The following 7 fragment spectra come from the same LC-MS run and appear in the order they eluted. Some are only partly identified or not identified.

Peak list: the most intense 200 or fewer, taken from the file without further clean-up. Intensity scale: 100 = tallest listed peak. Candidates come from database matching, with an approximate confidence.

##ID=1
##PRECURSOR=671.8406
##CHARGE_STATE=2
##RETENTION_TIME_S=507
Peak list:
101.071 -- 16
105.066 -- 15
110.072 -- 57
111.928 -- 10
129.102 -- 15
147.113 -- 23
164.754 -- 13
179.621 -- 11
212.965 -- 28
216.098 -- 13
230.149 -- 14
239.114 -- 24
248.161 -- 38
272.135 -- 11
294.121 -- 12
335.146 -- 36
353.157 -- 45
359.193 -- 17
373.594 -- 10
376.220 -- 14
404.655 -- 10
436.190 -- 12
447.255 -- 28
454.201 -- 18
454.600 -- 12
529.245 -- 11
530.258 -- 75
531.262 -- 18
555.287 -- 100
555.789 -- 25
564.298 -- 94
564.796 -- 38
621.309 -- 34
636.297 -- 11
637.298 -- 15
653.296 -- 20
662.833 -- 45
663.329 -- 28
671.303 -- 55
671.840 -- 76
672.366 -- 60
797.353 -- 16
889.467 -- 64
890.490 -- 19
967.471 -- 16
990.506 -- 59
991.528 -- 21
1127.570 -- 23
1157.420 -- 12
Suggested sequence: SQHTGSAQVAQTK
ID confidence: confident
Molecular formula: C54H91N19O21; Share of listed intensity explained: 66%; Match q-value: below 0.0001; Protein's organism: Bos taurus; Order taken from the database: S1-Q2, G5-A7
Fragment matches: y11-H2O++ = 555.29, y11++ = 564.30, precursor++ = 671.84, y9 = 889.47, y10 = 990.51, immonium H = 110.07, b3 = 353.16, precursor-H2O++ = 662.83, y11++ isotope = 564.80, y2 = 248.16, b7++ = 335.15, y4 = 447.26, precursor-H2O++ isotope = 663.33, y11-H2O++ isotope = 555.79, int(HT) = 239.11, y11 = 1127.57, y1 = 147.11, b4 = 454.20, y3-NH3 = 359.19, b10 = 967.47, immonium Q = 101.07, b8 = 797.35, y1-H2O = 129.10, y3 = 376.22, y2-H2O = 230.15, b2 = 216.10, b4-H2O = 436.19

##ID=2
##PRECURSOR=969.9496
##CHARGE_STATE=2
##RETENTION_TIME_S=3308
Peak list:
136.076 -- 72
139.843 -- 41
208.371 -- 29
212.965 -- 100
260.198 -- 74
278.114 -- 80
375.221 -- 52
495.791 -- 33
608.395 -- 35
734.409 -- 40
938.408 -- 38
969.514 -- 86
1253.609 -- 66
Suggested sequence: YNSGTYNNQYM[Oxidation]VLDLK
ID confidence: probable
Molecular formula: C85H127N21O29S; Share of listed intensity explained: 52%; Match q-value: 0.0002; Protein's organism: Bos taurus; Order taken from the database: Y1-N2, S3-Y6, N7-Y10, M11-L13, L15-K16
Fragment matches: b2 = 278.11, y2 = 260.20, immonium Y = 136.08, y10 = 1253.61, y3 = 375.22, y6 = 734.41

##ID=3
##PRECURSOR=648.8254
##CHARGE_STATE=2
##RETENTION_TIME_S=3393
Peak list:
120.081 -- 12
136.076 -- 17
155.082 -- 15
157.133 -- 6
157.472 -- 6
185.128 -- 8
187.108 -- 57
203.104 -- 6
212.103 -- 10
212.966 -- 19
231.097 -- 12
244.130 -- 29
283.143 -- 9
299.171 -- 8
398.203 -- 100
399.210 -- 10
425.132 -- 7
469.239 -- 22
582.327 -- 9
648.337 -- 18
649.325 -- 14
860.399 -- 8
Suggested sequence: TEADLGQLAPGGPA
ID confidence: probable
Molecular formula: C55H89N15O21; Share of listed intensity explained: 73%; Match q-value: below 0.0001; Protein's organism: Bos taurus; Order taken from the database: T1-E2, A3-Q7, P10-G11, P13-A14
Fragment matches: y5 = 398.20, y2 = 187.11, y3 = 244.13, y6 = 469.24, int(PG) = 155.08, b2 = 231.10, y5 isotope = 399.21, int(PGG) = 212.10, y7 = 582.33, int(LA) = 185.13, int(LGQ) = 299.17, int(LA-CO) = 157.13, a2 = 203.10

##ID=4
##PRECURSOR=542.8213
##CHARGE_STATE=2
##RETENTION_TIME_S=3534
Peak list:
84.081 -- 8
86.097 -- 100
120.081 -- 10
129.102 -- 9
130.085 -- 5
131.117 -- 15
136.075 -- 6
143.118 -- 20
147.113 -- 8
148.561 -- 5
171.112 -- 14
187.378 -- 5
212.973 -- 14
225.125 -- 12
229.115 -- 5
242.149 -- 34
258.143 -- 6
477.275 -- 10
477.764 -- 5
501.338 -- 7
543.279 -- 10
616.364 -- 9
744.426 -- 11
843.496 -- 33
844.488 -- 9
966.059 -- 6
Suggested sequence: IQVQDLLQK
ID confidence: confident
Molecular formula: C48H85N13O15; Share of listed intensity explained: 68%; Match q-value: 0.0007; Protein's organism: Bos taurus; Order taken from the database: I1-Q2, L6-Q8
Fragment matches: immonium L/I = 86.10, b2 = 242.15, y7 = 843.50, b2-NH3 = 225.13, y6 = 744.43, y8-H2O++ = 477.28, y5 = 616.36, y1-H2O = 129.10, y1 = 147.11, immonium K-NH3 = 84.08, y4 = 501.34, y2-NH3 = 258.14, y8-NH3++ = 477.76, y1-NH3 = 130.09

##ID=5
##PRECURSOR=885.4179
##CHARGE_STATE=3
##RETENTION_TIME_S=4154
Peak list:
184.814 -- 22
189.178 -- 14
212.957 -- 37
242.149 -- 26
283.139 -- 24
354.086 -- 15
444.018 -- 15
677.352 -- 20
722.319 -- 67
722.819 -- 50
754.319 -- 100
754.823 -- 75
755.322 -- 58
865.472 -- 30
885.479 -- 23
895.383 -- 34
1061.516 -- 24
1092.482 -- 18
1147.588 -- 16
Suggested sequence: LQTQPPSLPGQPPM[Oxidation]YSGTFDC[Propionamide]FR
ID confidence: possible
Fragment matches: y12++ = 754.32, y12++ isotope = 754.82, y12-CH4SO++ = 722.32, y12++ 2nd isotope = 755.32, y12-CH4SO++ isotope = 722.82, y15++ = 895.38, b8 = 865.47, b2 = 242.15, int(PGQ) = 283.14, y19++ = 1092.48, b11 = 1147.59

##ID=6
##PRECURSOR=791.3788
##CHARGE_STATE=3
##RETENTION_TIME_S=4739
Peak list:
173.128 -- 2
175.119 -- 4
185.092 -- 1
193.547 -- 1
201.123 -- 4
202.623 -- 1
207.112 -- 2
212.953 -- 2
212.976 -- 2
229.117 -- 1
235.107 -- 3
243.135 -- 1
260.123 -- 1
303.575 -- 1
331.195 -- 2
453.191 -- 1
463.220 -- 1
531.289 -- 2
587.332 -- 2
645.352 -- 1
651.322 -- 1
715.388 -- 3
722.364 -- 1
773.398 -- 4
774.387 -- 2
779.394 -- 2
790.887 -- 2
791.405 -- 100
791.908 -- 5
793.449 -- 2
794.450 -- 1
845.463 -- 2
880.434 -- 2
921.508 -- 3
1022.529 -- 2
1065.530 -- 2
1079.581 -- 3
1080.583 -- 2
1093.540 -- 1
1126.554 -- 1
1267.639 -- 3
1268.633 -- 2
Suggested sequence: SFVEVTEEGTEAAAATGAVVMM[Oxidation]R
ID confidence: possible
Alternatives: SFVEVTEEGTEAAAATGAVVM[Oxidation]MR - possible
Same sequence; the site is what is uncertain.
Protein's organism: Bos taurus
Fragment matches under the best match: y1 = 175.12, b2 = 235.11, y7-CH4SO = 715.39, y7 = 779.39, y8 = 880.43, a2 = 207.11, y10 = 1022.53, y5-CH4SO = 587.33, b4 = 463.22, y6 = 722.36, y5 = 651.32, y11 = 1093.54, y3 = 453.19

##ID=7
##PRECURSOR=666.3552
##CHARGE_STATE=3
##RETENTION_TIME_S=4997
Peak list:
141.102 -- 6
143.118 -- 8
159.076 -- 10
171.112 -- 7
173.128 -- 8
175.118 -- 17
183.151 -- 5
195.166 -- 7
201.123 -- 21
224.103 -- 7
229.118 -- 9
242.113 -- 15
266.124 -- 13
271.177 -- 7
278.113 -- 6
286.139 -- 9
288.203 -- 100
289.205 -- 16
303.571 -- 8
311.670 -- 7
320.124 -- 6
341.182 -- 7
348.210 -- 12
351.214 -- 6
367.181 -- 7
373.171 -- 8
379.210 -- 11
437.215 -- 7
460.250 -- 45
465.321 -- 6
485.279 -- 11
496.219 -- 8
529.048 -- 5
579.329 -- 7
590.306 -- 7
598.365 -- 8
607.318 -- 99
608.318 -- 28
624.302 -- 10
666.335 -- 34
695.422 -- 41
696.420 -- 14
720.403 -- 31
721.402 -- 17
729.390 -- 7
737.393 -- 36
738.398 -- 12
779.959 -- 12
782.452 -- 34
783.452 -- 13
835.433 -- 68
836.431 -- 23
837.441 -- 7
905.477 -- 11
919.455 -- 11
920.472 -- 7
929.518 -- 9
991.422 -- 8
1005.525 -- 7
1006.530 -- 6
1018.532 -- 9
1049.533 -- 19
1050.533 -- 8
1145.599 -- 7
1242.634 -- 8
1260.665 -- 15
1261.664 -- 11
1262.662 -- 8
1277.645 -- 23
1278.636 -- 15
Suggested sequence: ASTVGAHLPASGLDIFGDLR
ID confidence: confident
Molecular formula: C88H141N25O28; Share of listed intensity explained: 69%; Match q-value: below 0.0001; Protein's organism: Bos taurus; Order taken from the database: A1-S2, T3-H7, P9-A10, G17-D18
Fragment matches: y2 = 288.20, y5 = 607.32, y7 = 835.43, y4 = 460.25, b8 = 737.39, y6 = 720.40, y5 isotope = 608.32, b14 = 1277.65, y7 isotope = 836.43, int(TV) = 201.12, b12 = 1049.53, y1 = 175.12, y6 isotope = 721.40, y2 isotope = 289.21, y12 = 1260.67, b3-H2O = 242.11, int(GAH) = 266.12, b8 isotope = 738.40, b10 = 905.48, y12 isotope = 1261.66, int(GAHL) = 379.21, b7 = 624.30, b2 = 159.08, int(GLD) = 286.14, int(LD) = 229.12, int(GL-CO) = 143.12, y12-H2O = 1242.63, y12 2nd isotope = 1262.66, int(TV-CO) = 173.13, int(SGLD) = 373.17, b12 isotope = 1050.53, int(GL) = 171.11, y11-H2O = 1145.60, b4-H2O = 341.18, y2-NH3 = 271.18, y9 = 1005.53, y7 2nd isotope = 837.44, y9 isotope = 1006.53, int(FGD) = 320.12

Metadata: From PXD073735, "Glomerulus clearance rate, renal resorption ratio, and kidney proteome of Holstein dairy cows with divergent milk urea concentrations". Species sampled: Bos taurus. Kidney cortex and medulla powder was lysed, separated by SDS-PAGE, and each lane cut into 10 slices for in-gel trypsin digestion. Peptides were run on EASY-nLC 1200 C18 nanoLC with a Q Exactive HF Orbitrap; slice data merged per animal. Sample conditions: strain: German Holstein; material: kidney cortex and medulla; medium: total mixed ration, 15% crude protein. Proteins were proteolysed with trypsin. Mass spectrometer used: Q Exactive HF.